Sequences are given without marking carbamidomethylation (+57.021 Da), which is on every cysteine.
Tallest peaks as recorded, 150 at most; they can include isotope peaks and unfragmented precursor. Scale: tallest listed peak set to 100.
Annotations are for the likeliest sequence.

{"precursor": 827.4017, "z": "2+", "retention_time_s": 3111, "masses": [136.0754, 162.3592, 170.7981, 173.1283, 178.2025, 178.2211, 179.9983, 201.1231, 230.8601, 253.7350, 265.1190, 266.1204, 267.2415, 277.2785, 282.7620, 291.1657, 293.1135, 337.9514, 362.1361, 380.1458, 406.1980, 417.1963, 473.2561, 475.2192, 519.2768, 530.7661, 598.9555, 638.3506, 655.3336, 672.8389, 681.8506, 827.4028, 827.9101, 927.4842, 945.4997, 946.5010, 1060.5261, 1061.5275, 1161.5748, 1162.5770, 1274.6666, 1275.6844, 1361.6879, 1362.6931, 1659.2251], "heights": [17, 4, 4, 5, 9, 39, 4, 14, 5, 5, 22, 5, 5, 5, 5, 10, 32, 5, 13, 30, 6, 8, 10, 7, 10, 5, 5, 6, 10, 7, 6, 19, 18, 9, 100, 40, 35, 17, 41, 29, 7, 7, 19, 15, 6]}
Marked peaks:
  136.0754 immonium Y
  173.1283 internal-SL-CO
  201.1231 internal-SL
  265.1190 a2
  266.1204 a2 iso1
  291.1657 y3
  293.1135 b2
  362.1361 b3-H2O
  380.1458 b3
  406.1980 y4
  417.1963 internal-SLTD
  473.2561 y8++
  475.2192 b4-H2O
  519.2768 y5
  530.7661 y9++
  672.8389 y12-NH3++
  827.4028 parent++
  827.9101 parent++ iso1
  927.4842 y8-H2O
  945.4997 y8
  946.5010 y8 iso1
  1060.5261 y9
  1061.5275 y9 iso1
  1161.5748 y10
  1162.5770 y10 iso1
  1274.6666 y11
  1361.6879 y12
  1362.6931 y12 iso1
Potential peptides:
* YESLTDPSK(gg)LDSGK (99%)
Modified residues: a diglycine remnant of ubiquitin on K9
Calculated mass: 1652.7893 Da
Precursor mass error: -0.3 ppm
Intensity explained: 81%
Residues whose order the peaks leave open: Y1-E2, P7-K9, S12-K14

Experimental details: Taxonomy: Homo sapiens. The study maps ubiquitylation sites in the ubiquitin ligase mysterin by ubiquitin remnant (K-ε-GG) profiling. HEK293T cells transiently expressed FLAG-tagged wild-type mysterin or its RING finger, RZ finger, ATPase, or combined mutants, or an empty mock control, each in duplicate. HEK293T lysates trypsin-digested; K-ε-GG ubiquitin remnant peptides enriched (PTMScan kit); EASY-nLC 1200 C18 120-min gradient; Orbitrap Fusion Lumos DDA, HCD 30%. Proteins were proteolysed with trypsin. Data were collected with HCD fragmentation on Orbitrap Fusion Lumos.